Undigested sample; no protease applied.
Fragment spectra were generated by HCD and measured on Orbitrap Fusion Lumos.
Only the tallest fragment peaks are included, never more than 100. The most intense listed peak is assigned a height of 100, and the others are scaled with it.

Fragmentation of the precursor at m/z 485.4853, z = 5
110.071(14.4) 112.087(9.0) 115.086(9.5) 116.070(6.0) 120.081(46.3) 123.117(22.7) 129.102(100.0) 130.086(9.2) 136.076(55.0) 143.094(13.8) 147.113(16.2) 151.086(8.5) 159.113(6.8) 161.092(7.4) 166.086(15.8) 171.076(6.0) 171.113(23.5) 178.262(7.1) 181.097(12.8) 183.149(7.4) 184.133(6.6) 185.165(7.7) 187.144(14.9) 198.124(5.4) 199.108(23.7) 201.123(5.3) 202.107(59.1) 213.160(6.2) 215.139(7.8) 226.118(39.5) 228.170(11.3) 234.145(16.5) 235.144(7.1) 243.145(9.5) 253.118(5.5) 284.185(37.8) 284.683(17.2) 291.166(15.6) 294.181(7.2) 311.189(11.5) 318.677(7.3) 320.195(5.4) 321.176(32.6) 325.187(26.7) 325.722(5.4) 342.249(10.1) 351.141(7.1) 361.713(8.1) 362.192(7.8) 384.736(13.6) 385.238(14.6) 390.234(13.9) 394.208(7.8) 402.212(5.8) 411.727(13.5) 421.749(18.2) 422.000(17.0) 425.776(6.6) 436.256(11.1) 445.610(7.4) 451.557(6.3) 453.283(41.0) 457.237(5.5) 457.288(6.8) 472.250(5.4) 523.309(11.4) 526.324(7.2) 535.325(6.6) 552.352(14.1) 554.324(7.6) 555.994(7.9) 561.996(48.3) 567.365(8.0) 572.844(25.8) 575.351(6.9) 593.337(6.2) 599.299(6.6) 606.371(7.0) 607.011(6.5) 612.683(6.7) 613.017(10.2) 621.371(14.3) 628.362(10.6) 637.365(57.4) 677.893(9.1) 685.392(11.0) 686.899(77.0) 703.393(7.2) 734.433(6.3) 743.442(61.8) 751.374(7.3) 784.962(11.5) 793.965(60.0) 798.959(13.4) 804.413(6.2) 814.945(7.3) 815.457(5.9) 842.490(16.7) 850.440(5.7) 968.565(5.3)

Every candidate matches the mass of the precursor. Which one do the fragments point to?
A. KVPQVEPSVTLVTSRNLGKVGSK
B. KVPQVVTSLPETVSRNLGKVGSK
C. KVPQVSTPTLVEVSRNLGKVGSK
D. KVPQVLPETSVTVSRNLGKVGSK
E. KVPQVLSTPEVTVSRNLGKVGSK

Pick C, KVPQVSTPTLVEVSRNLGKVGSK. A count of matched b and y ions gives 10 for A, 11 for B, 17 for C, 11 for D and 11 for E.

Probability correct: 99%
Peak labels:
147.113 → y1 +K
234.145 → y2 +S
291.166 → y3 +G
390.234 → y4 +V
575.351 → y6 +GK
523.309 → y10++
572.844 → y11++ +V
637.365 → y12++ +E
686.899 → y13++ +V
743.442 → y14++ +L
793.965 → y15++ +T
842.490 → y16++ +P
561.996 → y16+++
228.170 → b2 +KV
453.283 → b4 +PQ
552.352 → b5 +V
320.195 → b6++ +S
129.102 → y1-H2O
130.086 → y1-NH3
628.362 → y12-H2O++
677.893 → y13-H2O++
734.433 → y14-H2O++
784.962 → y15-H2O++
436.256 → b4-NH3
535.325 → b5-NH3
621.371 → b6-H2O
311.189 → b6-H2O++
361.713 → b7-H2O++
325.187 → int VPQ
472.250 → int EVSR
112.087 → imm R-NH3